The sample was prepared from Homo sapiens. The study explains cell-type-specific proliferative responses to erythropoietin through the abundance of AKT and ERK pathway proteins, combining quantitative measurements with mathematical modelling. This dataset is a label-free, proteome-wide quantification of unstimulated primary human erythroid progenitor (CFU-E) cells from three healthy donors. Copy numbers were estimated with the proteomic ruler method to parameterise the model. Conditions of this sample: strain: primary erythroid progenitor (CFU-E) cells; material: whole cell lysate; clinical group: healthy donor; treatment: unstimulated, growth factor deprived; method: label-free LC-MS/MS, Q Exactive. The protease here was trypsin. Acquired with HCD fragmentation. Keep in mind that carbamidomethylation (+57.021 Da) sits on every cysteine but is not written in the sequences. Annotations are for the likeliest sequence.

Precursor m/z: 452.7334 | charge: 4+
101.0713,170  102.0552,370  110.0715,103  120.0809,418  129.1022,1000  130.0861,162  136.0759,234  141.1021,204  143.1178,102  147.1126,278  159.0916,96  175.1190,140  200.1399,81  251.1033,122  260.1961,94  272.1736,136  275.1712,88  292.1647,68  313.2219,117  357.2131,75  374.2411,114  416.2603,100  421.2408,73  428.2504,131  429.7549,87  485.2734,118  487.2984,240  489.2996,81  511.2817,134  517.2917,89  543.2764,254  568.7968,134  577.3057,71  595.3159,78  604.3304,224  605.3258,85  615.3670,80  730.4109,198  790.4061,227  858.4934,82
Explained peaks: 147.11 is y1 +K; 260.20 is y2 +L; 374.24 is y3 +N; 730.41 is y6 +DIQ; 858.49 is y7 +K; 429.75 is y7 2+; 511.28 is y8 2+ +Y; 568.80 is y9 2+ +D; 313.22 is b3 +KLA; 428.25 is b4 +D; 543.28 is b5 +D; 129.10 is y1-H2O; 130.09 is y1-NH3; 357.21 is y3-NH3; 485.27 is y4-NH3; 421.24 is y7-NH3 2+; 101.07 is imm Q; 102.06 is imm E; 136.08 is imm Y
Top hit: KLADDEDYKDIQNLK
Probability: 99%
Next best: n/a
Modifications: none
Molecular formula: C78H126N20O29
Mass error: +2.5 ppm
Share of listed intensity explained: 57%
Bond coverage: 10 of 14
From protein: Spectrin alpha chain, erythrocytic 1 (SPTA1, P02549)
Residues: 603-617
Neutral mass: 1806.904 Da